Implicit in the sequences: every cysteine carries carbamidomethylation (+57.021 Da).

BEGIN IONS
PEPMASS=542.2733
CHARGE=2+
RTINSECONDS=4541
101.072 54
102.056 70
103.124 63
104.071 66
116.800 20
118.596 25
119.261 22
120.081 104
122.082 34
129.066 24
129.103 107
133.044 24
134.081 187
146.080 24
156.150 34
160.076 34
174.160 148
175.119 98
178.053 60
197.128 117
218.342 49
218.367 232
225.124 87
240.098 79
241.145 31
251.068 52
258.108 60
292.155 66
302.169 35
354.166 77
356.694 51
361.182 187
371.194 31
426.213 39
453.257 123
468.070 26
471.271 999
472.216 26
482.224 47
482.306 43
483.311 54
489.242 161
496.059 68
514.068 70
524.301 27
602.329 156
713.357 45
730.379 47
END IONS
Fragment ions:
175.119	y1
361.182	y3
489.242	y4
602.329	y5
730.379	y6
225.124	b2
354.166	b3
482.224	b4
472.216	y4-NH3
713.357	y6-NH3
356.694	y6-H2O++
197.128	a2
371.194	int. LEQ
101.072	immonium Q
102.056	immonium E
Plausible peptides:
1. [Gln->pyro-Glu]-QLEQLQGER (99%)
Modifications: cyclisation to pyroglutamate on the N-terminus; Molecular formula: C45H74N14O17; Monoisotopic mass: 1082.5356 Da; Matched intensity: 29%; Source protein: Keratin, type II cytoskeletal 78 (KRT78, Q8N1N4); Organism: Homo sapiens; Order not shown by the fragments: Q1-L2, G7-E8

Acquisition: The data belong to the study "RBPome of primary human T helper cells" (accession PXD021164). The sample was sourced from Homo sapiens. The study maps RNA-binding proteins (the RBPome) of primary T helper cells by UV crosslinking followed by oligo-dT RNA interactome capture and orthogonal organic phase separation. This human RNA interactome capture subset compares UV-crosslinked with non-crosslinked CD4+ T cell blasts cultured under TH0 conditions from separate donors, plus one induced regulatory T cell sample. The sample: material: CD4+ T helper cells (TH0 culture); treatment: no UV crosslinking; extract: oligo-dT RNA interactome capture eluate, RNase treated. Enzymatic digestion was performed using trypsin. Spectra were recorded on Q Exactive HF using HCD fragmentation.